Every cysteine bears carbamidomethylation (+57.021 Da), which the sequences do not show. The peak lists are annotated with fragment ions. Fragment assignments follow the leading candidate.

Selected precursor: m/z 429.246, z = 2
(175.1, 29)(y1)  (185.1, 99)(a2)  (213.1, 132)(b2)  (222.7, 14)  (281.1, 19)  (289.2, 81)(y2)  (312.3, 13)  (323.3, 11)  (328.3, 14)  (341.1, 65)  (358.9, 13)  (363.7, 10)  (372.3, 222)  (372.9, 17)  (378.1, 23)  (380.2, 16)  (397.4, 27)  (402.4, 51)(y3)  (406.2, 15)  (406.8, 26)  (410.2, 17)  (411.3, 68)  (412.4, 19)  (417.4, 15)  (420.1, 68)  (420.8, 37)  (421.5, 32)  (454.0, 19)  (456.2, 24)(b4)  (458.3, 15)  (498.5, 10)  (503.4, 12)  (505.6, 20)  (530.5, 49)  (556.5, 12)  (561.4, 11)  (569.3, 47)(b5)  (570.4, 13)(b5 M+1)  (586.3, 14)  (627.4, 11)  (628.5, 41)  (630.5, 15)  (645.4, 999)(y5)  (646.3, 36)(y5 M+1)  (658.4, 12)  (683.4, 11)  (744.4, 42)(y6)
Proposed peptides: {"LVDQLNR": "99%"}
Elemental formula: C36H64N12O12; Matched intensity: 60%; Bond coverage: 5 of 6; From protein: Structural maintenance of chromosomes protein (OJ1118_C04.7, Q75K85); Precursor neutral mass: 856.477 Da

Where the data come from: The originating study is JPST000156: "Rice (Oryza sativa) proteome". Source organism: Oryza sativa. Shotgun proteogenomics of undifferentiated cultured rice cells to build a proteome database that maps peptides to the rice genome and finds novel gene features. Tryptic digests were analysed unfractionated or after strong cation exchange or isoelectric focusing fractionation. Conditions of this sample: material: undifferentiated cultured cells; extract: tryptic digest. Proteolytic enzyme: trypsin. Spectra were acquired on LTQ Orbitrap. MS2 resolution: low (0.5 m/z tolerance).